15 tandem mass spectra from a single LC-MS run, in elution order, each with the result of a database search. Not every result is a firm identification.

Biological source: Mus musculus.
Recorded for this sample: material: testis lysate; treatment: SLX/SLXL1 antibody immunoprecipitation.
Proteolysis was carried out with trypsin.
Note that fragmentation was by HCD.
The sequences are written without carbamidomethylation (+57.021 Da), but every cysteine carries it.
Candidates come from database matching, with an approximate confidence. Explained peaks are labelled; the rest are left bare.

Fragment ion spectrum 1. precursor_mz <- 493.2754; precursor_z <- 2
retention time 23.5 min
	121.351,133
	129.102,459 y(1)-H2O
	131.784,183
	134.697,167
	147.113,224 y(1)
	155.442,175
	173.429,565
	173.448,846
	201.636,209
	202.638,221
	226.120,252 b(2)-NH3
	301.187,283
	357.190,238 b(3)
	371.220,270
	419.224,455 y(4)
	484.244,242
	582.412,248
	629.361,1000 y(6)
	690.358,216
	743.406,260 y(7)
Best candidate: NKNPISQGK
Posterior probability: 0.90

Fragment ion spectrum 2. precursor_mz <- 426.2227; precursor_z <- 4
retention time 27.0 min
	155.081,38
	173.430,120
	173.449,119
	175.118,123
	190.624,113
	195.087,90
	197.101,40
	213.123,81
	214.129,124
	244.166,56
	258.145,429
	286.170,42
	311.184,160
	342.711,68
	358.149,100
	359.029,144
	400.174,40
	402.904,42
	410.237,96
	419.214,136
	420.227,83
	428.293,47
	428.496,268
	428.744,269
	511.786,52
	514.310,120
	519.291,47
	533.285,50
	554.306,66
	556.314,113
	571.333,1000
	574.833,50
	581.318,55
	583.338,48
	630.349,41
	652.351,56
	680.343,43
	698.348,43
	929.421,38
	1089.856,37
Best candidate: no peptide assigned

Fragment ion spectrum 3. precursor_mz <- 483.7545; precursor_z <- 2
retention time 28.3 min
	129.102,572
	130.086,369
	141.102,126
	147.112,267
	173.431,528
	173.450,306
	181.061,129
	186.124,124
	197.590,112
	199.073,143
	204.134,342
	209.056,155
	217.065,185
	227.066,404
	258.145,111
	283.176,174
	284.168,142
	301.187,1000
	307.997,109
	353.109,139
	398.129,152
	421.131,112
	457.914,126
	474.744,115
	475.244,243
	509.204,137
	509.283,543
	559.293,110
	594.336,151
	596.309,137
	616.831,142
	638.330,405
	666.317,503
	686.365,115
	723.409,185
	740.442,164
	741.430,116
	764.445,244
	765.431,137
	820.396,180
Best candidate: unassigned

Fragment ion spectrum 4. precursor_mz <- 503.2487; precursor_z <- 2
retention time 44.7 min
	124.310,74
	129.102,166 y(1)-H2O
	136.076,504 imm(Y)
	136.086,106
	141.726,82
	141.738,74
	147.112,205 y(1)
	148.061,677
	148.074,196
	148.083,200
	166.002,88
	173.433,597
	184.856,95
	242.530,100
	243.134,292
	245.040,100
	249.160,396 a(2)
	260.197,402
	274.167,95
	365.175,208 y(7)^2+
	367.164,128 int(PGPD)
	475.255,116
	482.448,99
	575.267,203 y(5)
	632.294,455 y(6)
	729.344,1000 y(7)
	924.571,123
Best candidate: IYPGPDSEK
Posterior probability: 0.90

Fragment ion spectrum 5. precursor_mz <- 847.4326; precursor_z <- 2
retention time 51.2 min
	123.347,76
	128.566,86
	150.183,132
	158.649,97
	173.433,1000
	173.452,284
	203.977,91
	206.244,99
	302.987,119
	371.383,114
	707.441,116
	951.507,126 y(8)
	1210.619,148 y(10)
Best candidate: NQLQMQIAHQQQAR
Posterior probability: 0.60

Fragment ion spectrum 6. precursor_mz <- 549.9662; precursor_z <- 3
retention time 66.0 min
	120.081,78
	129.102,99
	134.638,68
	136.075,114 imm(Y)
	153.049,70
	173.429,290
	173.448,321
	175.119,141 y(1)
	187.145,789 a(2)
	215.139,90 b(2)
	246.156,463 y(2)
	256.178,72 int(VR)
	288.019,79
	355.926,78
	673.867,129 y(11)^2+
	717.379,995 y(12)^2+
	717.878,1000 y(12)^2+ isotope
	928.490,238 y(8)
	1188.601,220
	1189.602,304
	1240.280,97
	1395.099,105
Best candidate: TLSYVRPQTLQDAR
Posterior probability: 0.90

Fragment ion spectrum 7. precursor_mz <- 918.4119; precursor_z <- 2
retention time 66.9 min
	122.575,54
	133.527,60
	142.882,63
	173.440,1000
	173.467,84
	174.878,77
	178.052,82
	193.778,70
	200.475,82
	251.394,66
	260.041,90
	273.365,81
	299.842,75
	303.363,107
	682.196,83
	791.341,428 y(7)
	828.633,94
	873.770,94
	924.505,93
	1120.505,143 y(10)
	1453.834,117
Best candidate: GDASASQVTDIPEDSESK
Posterior probability: 0.60

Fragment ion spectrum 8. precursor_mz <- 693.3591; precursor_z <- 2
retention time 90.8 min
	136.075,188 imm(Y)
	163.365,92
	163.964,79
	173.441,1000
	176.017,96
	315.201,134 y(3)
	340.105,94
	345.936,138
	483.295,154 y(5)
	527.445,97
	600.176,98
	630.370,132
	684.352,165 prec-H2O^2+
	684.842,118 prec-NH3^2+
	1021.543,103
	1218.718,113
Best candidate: TTYVQFYPAPAK
Posterior probability: 0.60

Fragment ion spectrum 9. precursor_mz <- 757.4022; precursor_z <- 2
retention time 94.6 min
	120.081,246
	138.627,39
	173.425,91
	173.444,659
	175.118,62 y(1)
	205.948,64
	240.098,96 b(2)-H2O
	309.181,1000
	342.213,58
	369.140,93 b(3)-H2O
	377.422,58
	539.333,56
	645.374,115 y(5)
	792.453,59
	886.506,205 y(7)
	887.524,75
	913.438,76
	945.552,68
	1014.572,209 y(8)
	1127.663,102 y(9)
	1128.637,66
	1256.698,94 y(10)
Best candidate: EQELQQIIQQTR
Posterior probability: 0.99

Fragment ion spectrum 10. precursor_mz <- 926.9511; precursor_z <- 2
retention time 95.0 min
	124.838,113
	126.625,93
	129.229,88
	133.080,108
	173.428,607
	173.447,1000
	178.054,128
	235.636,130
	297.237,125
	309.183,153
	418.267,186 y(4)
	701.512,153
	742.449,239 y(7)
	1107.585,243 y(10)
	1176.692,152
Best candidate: SSDTNQLSYDPNIISAK
Posterior probability: 0.60

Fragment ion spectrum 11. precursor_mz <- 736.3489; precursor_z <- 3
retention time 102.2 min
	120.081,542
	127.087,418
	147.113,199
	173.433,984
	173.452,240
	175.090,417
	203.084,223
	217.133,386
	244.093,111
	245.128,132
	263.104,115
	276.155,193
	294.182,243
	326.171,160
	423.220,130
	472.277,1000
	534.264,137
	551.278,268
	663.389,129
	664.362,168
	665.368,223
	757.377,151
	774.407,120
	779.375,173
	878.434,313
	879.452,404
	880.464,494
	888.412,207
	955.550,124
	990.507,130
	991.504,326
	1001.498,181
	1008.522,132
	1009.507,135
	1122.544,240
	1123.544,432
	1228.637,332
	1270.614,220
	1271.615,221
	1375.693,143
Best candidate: no confident match

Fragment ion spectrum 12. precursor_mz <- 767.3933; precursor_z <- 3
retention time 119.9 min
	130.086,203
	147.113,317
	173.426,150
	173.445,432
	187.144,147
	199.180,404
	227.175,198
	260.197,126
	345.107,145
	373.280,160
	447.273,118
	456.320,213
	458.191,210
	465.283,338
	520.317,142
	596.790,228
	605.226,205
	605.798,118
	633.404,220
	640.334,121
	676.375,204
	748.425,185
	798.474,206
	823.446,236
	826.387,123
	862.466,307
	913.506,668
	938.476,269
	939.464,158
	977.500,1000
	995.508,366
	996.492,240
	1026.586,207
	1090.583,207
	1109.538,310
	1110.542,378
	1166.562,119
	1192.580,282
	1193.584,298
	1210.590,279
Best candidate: unknown

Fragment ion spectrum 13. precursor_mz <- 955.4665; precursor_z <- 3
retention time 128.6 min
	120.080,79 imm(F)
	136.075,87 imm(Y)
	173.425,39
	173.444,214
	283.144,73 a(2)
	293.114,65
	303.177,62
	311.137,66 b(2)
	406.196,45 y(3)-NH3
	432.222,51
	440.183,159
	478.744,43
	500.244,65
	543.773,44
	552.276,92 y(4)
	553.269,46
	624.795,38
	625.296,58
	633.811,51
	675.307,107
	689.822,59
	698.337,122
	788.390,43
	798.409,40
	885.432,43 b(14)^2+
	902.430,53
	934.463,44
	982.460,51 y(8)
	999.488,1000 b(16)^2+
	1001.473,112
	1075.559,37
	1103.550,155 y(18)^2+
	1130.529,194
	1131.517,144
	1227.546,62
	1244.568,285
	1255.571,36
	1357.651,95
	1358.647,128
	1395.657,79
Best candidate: FYNHPVHFVFHDTKLDAMLEEFK
Posterior probability: 0.65

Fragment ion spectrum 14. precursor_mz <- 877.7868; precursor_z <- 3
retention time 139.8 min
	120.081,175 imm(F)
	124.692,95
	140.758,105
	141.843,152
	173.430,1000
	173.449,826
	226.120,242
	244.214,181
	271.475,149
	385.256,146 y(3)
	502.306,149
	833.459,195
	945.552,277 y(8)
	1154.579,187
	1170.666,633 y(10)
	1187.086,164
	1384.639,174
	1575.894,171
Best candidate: GGDESIGKGDGLDFLPQLNSVFPLR
Posterior probability: 0.60

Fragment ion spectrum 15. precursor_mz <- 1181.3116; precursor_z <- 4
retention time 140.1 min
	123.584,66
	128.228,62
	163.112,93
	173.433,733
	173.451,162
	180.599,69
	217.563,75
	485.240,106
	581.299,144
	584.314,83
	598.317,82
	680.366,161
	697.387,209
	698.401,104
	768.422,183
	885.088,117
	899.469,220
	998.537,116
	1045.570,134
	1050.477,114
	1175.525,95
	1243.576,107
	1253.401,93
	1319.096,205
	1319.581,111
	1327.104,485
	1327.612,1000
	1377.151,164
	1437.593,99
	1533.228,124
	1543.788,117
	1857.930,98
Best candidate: no peptide assigned